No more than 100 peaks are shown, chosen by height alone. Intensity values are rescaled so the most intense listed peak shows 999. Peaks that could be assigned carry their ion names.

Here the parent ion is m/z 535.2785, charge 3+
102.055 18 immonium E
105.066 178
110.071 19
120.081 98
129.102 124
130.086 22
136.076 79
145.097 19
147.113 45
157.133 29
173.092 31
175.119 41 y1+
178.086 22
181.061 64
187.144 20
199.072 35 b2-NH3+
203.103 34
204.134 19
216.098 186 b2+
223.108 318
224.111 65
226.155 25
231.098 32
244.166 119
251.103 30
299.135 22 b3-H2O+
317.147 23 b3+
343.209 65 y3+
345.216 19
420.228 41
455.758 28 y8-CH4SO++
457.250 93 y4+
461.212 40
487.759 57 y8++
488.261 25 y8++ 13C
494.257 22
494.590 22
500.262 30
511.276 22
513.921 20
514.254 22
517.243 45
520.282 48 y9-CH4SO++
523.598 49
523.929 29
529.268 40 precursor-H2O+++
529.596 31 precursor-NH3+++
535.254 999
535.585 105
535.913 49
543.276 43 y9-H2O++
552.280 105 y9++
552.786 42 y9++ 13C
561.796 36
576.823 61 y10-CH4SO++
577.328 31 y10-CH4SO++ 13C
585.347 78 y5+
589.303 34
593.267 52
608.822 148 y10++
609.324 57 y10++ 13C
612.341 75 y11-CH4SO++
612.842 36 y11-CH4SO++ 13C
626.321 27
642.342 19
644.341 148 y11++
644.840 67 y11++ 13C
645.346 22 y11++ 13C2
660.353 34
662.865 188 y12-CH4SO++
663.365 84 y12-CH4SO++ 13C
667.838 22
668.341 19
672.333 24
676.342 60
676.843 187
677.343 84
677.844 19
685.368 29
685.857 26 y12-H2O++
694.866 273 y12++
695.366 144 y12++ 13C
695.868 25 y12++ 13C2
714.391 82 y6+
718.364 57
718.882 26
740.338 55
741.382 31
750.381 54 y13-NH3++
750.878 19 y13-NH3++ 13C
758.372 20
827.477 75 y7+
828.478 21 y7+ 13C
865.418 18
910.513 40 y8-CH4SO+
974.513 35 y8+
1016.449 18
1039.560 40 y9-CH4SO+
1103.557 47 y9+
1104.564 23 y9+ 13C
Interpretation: SQTAIEM[+15.9949]LEKNPAR [secure, 99%]
PTMs: oxidation on M7
Calculated mass: 1602.8036 Da
Mass error: +6.3 ppm
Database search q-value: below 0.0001
Order taken from the database: S1-Q2, P12-A13

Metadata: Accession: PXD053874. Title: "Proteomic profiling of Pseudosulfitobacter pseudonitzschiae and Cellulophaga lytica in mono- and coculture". Species in the dataset: Cellulophaga lytica and Pseudosulfitobacter pseudonitzschiae. The study examines how coculture on agar affects the proteomes of the marine bacteria Pseudosulfitobacter pseudonitzschiae SW and Cellulophaga lytica PlyA2, which interact through microbial hitchhiking. Monocultures of each strain and cocultures were grown on rich marine agar, with four biological replicate plates per condition, and analysed by label-free shotgun proteomics. Sample details: material: cells from agar colonies; medium: RMAR agar (1.2% agar). Proteins were cut into peptides with trypsin. Mass spectrometer: Orbitrap Exploris 480. Fragmentation method: HCD.